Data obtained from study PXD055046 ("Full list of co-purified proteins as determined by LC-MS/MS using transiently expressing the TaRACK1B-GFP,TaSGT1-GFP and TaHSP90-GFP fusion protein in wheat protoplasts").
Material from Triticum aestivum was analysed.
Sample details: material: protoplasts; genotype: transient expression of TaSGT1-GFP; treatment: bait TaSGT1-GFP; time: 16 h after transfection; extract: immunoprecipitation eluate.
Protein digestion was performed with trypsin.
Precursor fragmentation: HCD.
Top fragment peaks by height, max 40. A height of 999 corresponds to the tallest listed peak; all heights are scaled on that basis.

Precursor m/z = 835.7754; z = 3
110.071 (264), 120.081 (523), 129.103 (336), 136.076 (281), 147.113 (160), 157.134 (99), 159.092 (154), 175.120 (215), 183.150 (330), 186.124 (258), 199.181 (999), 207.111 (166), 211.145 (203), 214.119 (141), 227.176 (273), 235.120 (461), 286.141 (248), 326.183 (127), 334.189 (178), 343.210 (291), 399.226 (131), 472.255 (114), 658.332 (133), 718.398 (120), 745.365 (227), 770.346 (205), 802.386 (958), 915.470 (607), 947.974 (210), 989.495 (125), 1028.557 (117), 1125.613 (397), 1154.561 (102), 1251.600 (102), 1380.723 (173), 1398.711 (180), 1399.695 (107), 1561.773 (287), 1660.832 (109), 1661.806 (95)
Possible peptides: {"IIGDLVPHVYGSEPIIGSWEPAR": "confident, 99%"}
Theoretical neutral mass: 2504.3064 Da
Error: -0.8 ppm
Intensity explained: 75%
Observed mass: 2504.304 Da
Peak labels:
  199.18 a2
  802.39 y7
  915.47 y8
  235.12 int. PH
  1125.61 y10
  183.15 int. PI-CO
  343.21 y3
  1561.77 y14
  136.08 imm. Y
  227.18 b2
  110.07 imm. H
  286.14 int. IGD
  745.37 y6
  175.12 y1
  947.97 y17++
  211.15 int. PI
  1398.71 y13
  334.19 int. VPH
  1380.72 b13
  159.09 imm. W
  658.33 y5
  399.23 b4
  326.18 y3-NH3
  1028.56 y9
  472.26 y4
  1660.83 y15